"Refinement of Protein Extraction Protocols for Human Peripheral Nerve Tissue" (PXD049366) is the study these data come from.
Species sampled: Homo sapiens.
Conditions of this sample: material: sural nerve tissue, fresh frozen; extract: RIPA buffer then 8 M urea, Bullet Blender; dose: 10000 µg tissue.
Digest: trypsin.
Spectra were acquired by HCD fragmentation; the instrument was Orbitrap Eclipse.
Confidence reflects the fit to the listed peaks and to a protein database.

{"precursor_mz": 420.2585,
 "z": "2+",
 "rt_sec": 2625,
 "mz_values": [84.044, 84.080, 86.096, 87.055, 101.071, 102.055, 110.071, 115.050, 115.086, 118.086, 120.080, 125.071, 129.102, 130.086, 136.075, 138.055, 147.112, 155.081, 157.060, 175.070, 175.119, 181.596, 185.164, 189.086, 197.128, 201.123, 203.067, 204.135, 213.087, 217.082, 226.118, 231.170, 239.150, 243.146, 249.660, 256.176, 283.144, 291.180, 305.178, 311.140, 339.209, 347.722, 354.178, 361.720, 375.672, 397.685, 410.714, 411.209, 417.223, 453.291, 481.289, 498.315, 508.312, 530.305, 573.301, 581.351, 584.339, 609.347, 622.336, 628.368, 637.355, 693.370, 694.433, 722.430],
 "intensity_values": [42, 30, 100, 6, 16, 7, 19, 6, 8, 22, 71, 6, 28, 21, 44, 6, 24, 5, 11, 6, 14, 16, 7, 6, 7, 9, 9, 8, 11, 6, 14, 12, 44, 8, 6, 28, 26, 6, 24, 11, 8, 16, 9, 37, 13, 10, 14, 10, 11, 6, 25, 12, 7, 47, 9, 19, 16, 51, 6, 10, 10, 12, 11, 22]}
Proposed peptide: VRPQQLV
Certainty: 0.70
Also possible: nothing close
Observed mass: 838.502 Da
Ion assignments: 84.044 [imm(Q-NH3)], 86.096 [imm(L/I)], 101.071 [imm(Q)], 118.086 [y1], 231.170 [y2], 239.150 [b2-NH3], 256.176 [b2], 305.178 [b5++], 354.178 [internal PQQ], 361.720 [b6++], 453.291 [a4], 481.289 [b4], 581.351 [a5], 584.339 [y5], 609.347 [b5], 694.433 [a6], 722.430 [b6]